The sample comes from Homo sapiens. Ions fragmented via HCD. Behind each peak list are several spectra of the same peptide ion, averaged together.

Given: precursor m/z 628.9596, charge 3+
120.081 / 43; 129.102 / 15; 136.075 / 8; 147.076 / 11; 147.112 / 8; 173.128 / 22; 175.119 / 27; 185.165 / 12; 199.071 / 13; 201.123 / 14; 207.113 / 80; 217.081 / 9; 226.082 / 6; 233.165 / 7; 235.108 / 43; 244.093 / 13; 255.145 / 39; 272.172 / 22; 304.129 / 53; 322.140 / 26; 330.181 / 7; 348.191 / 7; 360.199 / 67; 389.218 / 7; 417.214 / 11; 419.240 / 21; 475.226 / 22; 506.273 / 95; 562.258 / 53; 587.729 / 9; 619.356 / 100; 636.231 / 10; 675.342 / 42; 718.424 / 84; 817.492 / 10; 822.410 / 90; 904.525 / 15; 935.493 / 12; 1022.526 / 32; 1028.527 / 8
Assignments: y1 +R = 175.119 | y2 +P = 272.172 | y3 +F = 419.240 | y4 +S = 506.273 | y5 +L = 619.356 | y6 +V = 718.424 | y7 +V = 817.492 | y8 +S = 904.525 | b6 = 636.231 | y2-17 = 255.145 | b3-18 = 244.093 | a2 = 147.076 | internal LS-28 = 173.128 | internal SE-18 = 199.071 | internal LS = 201.123 | internal SF-28 = 207.113 | internal SE = 217.081 | internal SF = 235.108 | internal LSF-18 = 330.181 | internal LSF = 348.191 | imm. F = 120.081
Sequence: SSSENMSEESVVLSFPR
ID confidence: very strong, 99%
Formula: C78H125N21O31S; Calculated monoisotopic mass: 1883.8571 Da; Explained intensity: 59%; Source protein: Serpin B12 (SERPINB12, Q96P63); Location: 285-301; Taxon: Homo sapiens; Order not shown by the fragments: S1-M6, S7-E9